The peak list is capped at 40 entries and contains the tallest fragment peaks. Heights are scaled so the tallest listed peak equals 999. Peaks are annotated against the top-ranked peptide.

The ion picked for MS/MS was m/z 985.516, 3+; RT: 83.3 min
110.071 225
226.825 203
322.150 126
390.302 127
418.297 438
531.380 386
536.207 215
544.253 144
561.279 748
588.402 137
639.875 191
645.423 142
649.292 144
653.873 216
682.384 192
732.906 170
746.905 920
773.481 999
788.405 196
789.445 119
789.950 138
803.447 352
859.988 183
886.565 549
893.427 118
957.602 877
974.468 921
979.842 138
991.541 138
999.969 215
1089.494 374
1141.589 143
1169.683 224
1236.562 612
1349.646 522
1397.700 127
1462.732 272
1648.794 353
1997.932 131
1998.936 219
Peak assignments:
561.279: y5
788.405: y7
974.468: y9
1089.494: y10
1236.562: y11
1349.646: y12
1462.732: y13
1648.794: y15
893.427: y16^2
1997.932: y18
418.297: b1
531.380: b2
588.402: b3
645.423: b4
773.481: b5
886.565: b6
957.602: b7
1169.683: b9
653.873: b10^2
682.384: b11^2
746.905: b12^2
803.447: b13^2
859.988: b14^2
544.253: y5-17
390.302: a1
979.842: precursor-17^3
536.207: PDHGE internal
649.292: PDHGEI internal
110.071: imm H
1998.936: y18 M+1
Match: (+304.21)-LIGGQIAPDHGEILFDGENIPAMSR
Estimated probability: 0.99
Mods: a TMTpro tag on the N-terminus; Chemical formula: C124[13C]7H209N33[15N]2O40S; Monoisotopic mass: 2953.5292 Da; Explained intensity: 88%; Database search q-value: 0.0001; Neutral mass: 2953.526 Da

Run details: Enzymatic digestion was performed using trypsin. Run on Orbitrap Fusion Lumos.